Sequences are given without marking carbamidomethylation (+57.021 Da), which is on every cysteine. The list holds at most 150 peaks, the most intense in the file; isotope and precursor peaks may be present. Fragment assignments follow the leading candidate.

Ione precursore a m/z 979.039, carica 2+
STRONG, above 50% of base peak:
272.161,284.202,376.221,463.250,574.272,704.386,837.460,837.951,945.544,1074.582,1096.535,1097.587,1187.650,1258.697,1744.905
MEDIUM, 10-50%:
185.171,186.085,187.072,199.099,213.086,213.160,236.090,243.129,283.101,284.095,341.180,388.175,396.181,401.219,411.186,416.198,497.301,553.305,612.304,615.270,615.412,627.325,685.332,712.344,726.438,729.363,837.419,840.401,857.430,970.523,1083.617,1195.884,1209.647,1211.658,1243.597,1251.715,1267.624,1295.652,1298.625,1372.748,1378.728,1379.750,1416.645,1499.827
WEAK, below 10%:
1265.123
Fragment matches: 376.221 -> y4, 463.250 -> y5, 704.386 -> y7, 945.544 -> y9, 1074.582 -> y10, 1187.650 -> y11, 1258.697 -> y12, 1372.748 -> y13, 837.460 -> y16 2+, 1744.905 -> y17, 213.160 -> b2, 284.202 -> b3, 574.272 -> y6-NH3, 970.523 -> precursor-NH3 2+
Peptide candidates:
1. VIAPGFNALEQILQSTAGK 99%
Formula: C88H145N23O27; Calculated mass: 1956.0680 Da; Share of listed intensity explained: 35%; Cleavages seen: 10 of 18; Neutral mass: 1956.063 Da; Residues whose order the peaks leave open: V1-I2, P4-F6, Q11-I12, L13-Q14, T16-K19

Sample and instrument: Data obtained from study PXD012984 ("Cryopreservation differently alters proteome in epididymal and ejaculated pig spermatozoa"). The sample under study is from Sus scrofa domesticus. The study compares the proteome of fresh and frozen-thawed boar spermatozoa taken from the cauda epididymis and from the ejaculate of the same boars, which differ in how well they survive freezing. Four sperm sources (fresh and frozen-thawed, epididymal and ejaculated) were quantified by SWATH with three technical replicates each. Conditions of this sample: material: spermatozoa. Peptides were generated by digestion with trypsin. Instrument = TripleTOF 5600.